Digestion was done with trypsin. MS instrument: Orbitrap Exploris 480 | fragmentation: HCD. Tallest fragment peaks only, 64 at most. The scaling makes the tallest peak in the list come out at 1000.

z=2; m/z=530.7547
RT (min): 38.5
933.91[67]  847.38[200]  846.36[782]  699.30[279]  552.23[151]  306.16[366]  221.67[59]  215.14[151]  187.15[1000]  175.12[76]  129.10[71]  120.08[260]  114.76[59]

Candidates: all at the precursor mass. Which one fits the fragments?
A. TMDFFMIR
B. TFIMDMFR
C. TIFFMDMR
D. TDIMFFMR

Option C: TIFFMDMR. Matches among the b and y ions: 1 for A, 2 for B, 6 for C and 2 for D.

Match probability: 0.99
Peak annotations:
- 120.08: imm. F
- 175.12: y1
- 187.15: a2
- 215.14: b2
- 306.16: y2
- 552.23: y4
- 699.30: y5
- 846.36: y6